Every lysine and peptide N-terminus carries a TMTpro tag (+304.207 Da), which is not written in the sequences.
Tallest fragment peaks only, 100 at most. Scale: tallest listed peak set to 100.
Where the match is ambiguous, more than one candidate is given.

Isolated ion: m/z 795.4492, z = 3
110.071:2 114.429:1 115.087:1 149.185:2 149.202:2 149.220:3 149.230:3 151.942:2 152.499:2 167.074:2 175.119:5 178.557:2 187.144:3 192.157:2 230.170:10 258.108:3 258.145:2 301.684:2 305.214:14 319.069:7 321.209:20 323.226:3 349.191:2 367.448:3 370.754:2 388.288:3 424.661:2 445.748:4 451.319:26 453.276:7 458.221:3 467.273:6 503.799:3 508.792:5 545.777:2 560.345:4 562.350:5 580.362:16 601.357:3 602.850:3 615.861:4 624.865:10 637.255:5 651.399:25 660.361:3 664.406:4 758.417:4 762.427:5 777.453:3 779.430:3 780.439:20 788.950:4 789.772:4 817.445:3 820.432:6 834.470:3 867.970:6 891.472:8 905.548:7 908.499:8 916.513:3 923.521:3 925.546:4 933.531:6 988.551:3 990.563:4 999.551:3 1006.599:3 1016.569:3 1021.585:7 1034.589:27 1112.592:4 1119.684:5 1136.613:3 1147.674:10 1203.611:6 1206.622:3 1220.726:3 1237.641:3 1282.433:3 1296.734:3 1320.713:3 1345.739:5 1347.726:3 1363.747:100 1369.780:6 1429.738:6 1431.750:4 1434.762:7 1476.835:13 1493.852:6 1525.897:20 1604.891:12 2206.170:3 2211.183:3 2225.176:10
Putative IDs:
1) RSTQGVTLTDLQEAEK, probability 99%
Formula: C89[13C]14H176N24[15N]4O35
Calculated mass: 2383.3204 Da
Precursor error: +2.3 ppm
Share of listed intensity explained: 58%
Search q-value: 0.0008
Precursor neutral mass: 2383.326 Da
Order not shown by the fragments: R1-Q4
Peak annotations: 258.108 [internal QE], 258.145 [internal GVT], 305.214 [tag ion], 445.748 [y5-H2O++], 451.319 [y1+], 458.221 [internal TDLQ], 467.273 [b6++], 508.792 [b7-H2O++], 562.350 [y2-H2O+], 580.362 [y2+], 615.861 [b9-H2O++], 624.865 [b9++], 651.399 [y3+], 762.427 [y4-H2O+], 777.453 [b4+], 780.439 [y4+], 789.772 [precursor-NH3+++], 817.445 [b5-NH3+], 834.470 [b5+], 891.472 [y5-NH3+], 908.499 [y5+], 916.513 [b6-NH3+], 1006.599 [a7+], 1021.585 [y6+], 1034.589 [b7+], 1119.684 [a8+], 1136.613 [y7+], 1147.674 [b8+], 1345.739 [b10-H2O+], 1363.747 [b10+], 1434.762 [y10-NH3+], 1476.835 [b11+], 1604.891 [b12+]

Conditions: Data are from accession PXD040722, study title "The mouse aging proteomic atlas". The material is from Mus musculus. Sample conditions: strain: C57BL/6J; genotype: wild type; mixed in run: ages 6, 15, 24 and 30 months. Proteolytic enzyme: trypsin. The spectra were recorded on Orbitrap Fusion Lumos.